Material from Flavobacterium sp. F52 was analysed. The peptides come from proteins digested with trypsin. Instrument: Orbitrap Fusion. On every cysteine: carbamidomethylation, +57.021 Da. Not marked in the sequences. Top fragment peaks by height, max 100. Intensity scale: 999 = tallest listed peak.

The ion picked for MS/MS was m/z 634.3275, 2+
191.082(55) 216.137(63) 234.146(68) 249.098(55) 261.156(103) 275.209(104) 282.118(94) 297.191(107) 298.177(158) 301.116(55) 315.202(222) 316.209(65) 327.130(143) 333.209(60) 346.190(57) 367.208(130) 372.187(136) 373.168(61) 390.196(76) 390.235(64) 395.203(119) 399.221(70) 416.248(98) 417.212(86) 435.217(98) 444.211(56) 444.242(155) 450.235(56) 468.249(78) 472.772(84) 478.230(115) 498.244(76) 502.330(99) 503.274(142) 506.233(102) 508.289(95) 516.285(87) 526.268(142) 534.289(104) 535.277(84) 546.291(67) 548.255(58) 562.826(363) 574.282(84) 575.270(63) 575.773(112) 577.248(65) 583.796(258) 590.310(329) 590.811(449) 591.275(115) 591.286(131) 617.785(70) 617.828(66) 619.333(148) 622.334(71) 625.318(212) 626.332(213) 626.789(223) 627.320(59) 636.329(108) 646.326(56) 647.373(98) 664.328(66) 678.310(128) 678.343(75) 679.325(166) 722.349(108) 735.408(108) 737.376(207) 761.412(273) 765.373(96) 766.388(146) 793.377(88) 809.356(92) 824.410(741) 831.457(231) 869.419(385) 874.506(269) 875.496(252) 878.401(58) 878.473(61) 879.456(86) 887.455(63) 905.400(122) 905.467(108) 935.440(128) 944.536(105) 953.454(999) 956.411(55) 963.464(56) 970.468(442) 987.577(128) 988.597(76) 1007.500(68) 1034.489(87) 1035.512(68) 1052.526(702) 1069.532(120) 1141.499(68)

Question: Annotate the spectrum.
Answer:
m/z 261.156: y2
m/z 297.191: b3-H2O
m/z 298.177: b3-NH3
m/z 315.202: b3
m/z 372.187: y3-H2O
m/z 373.168: y3-NH3
m/z 390.196: y3
m/z 416.248: a4
m/z 444.242: b4
m/z 503.274: y4
m/z 590.310: y5
m/z 590.811: y10++
m/z 625.318: parent-H2O++
m/z 678.343: b6
m/z 737.376: y6
m/z 765.373: b7
m/z 824.410: y7
m/z 935.440: y8-H2O
m/z 953.454: y8
m/z 1007.500: b9
m/z 1052.526: y9

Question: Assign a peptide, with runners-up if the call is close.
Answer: SKVESFSIENK, 0.99
Probable co-eluting peptide: TPVTFSNMDKK, 2+, precursor 634.32. Ions: y3 390.235, b4 399.221, b5 546.291, y6 722.349, y7 869.419, b8 878.401, y8 970.468, y9 1069.532